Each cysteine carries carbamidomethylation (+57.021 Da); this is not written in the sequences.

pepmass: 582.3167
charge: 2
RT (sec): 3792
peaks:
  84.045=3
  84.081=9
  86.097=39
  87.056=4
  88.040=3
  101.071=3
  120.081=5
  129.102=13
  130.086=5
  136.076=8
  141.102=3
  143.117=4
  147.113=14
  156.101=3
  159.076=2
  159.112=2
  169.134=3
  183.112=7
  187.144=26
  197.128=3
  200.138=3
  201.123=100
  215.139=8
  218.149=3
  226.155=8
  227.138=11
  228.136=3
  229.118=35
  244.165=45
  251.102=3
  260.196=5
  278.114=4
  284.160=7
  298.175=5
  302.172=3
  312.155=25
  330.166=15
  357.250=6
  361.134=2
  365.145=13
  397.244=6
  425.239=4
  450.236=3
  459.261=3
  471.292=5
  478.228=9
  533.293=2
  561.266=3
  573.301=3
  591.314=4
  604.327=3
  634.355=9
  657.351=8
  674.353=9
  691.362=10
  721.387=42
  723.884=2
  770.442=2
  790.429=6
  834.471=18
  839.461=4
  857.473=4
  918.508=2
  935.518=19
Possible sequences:
- DLTLSYNLPK	0.65
- DITLSYNLPK	0.35
Mass alone cannot separate the I and L versions.
Matched peaks for the first candidate:
84.081  immonium K-17
86.097  immonium L/I
87.056  immonium N
88.040  a(1)
129.102  y(1)-18
130.086  y(1)-17
136.076  immonium Y
147.113  y(1)
187.144  internal LT-28
197.128  internal LT-18
201.123  a(2)
215.139  internal LT
226.155  y(2)-18
227.138  y(2)-17
228.136  internal NL
229.118  b(2)
244.165  y(2)
251.102  internal SY
278.114  internal YN
302.172  a(3)
312.155  b(3)-18
330.166  b(3)
357.250  y(3)
365.145  internal SYN
425.239  b(4)-18
459.261  y(8)-18^2+
471.292  y(4)
478.228  internal LSYN
634.355  y(5)
721.387  y(6)
834.471  y(7)
935.518  y(8)
Probable second peptide in the scan: KADLTGAISVVSASDIAK (3+, m/z 582.66): b(2) 200.138, y(2) 218.149, y(5) 533.293, y(6) 604.327, b(7) 657.351, y(7) 691.362, b(8) 770.442, y(8) 790.429, b(9) 857.473

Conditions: Material from Segatella baroniae B14 was analysed. Enzyme used for proteolysis: trypsin. For these measurements the instrument was Q Exactive HF and fragmentation was done by HCD.